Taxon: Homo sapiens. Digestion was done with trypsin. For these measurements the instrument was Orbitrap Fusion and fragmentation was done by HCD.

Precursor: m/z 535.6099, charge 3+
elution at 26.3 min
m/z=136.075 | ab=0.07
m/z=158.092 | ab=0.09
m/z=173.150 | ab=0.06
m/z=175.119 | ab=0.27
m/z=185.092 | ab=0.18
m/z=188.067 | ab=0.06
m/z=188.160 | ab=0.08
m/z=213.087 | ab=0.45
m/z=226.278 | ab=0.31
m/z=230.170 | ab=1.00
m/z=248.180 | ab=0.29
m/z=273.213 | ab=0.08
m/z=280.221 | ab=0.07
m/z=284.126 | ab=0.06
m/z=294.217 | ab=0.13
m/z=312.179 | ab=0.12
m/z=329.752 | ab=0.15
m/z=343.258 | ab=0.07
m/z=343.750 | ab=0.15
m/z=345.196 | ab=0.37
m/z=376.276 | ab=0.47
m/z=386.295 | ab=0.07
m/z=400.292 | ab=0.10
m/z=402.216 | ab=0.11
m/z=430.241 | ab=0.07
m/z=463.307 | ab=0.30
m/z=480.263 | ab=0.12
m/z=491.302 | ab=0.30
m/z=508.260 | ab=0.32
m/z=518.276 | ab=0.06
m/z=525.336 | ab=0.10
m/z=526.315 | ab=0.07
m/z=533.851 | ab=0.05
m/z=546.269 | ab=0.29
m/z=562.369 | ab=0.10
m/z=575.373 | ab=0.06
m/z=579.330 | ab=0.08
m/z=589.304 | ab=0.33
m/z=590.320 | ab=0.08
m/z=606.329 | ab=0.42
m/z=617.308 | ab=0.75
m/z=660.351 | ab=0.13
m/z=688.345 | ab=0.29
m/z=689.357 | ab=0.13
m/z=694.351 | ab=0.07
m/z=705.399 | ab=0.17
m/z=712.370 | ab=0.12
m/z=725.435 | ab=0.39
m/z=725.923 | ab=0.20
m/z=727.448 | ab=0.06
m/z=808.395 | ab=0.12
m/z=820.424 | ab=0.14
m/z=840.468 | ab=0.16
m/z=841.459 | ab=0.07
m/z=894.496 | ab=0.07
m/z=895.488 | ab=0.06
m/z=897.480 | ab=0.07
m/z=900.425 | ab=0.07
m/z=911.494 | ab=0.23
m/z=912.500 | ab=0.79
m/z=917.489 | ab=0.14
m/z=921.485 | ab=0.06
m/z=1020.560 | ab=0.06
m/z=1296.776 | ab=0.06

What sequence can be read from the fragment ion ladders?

Charge 3+ and m/z 535.6099 put the neutral mass of the precursor at 1603.808 Da.

Reading the y ions from the C-terminus, with water plus a proton (19.018) as the start:
y1 376.276: +357.258 = K(+229.16)
y2 491.302: +115.026 = D
y3 606.329: +115.027 = D
y4 705.399: +99.070 = V
y5 820.424: +115.025 = D
Final y -> MH+: 784.39 = residues left unassigned

Stepping through the b ions from the N-terminus, beginning from a proton (1.007):
b2 402.216: +401.209 = a gap that may be D + G, after taking off the terminal +229.16 (this step gives no order)
b4 546.269: +144.053 = a gap that may be G + S (this step gives no order)
b5 617.308: +71.039 = A
b6 688.345: +71.037 = A
b8 900.425: +212.080 = a gap that may be D + P (this step gives no order)

The complement of y 820.424 lies 97.05 from b 688.345: P

Sequence with mass gaps: {401.209}{144.053}AAPDVDDK[TMT6plex].

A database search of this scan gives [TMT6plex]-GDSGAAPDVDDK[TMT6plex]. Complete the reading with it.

[TMT6plex]-GD accounts for the 401.209 gap (calc. 401.211).
SG accounts for the 144.053 gap (calc. 144.053).
Peptide mass: 1603.810 Da (calculated).

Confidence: 0.98
Marked peaks:
230.170 → whole tag
617.308 → b5
376.276 → y1
606.329 → y3
589.304 → y3-17
491.302 → y2
688.345 → b6
546.269 → b4
705.399 → y4
820.424 → y5
660.351 → a6
402.216 → b2
900.425 → b8
284.126 → internal-APD
518.276 → a4